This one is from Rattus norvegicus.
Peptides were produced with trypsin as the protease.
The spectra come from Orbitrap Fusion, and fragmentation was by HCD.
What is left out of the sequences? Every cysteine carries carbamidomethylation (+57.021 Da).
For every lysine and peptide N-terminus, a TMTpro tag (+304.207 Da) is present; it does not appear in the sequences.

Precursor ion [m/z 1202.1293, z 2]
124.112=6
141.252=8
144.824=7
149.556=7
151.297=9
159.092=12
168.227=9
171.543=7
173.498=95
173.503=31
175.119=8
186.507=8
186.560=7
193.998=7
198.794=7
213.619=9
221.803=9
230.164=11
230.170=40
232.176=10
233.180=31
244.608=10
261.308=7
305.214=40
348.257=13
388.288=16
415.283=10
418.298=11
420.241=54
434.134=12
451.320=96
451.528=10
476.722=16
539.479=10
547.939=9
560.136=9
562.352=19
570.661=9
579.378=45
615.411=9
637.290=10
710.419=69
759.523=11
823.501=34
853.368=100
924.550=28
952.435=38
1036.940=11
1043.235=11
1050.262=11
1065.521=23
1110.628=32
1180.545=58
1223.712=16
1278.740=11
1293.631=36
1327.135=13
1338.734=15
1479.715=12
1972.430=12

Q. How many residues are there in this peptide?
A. Length: 15 residues.

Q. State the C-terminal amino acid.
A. Lysine, i.e. K.

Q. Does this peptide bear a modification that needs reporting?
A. No, there is none to report.

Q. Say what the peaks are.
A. 451.320 = y1; 579.378 = y2; 710.419 = y3; 823.501 = y4; 924.550 = y5; 1110.628 = y6; 1223.712 = y7; 1338.734 = y8; 420.241 = b1; 637.290 = b3; 853.368 = b5; 952.435 = b6; 1065.521 = b7; 1180.545 = b8; 1293.631 = b9; 1479.715 = b10; 562.352 = y2-NH3; 434.134 = int CGTD; 159.092 = W immonium; 305.214 = whole tag

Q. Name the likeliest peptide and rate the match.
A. DCGTDVLDLWTLMQK
Match confidence: 99%
Alternative assignments: none close

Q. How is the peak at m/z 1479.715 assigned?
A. mz=1479.715; ion=b10; description=the first 10 residues (DCGTDVLDLW), charge 1+

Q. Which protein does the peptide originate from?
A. Isoamyl acetate-hydrolyzing esterase 1 homolog (Iah1, Q711G3), residues 172 to 186.

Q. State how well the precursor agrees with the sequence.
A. By calculation the m/z is 1202.1308, which means an error of -1.3 ppm.

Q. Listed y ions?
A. y1, y2, y3, y4, y5, y6, y7 and y8.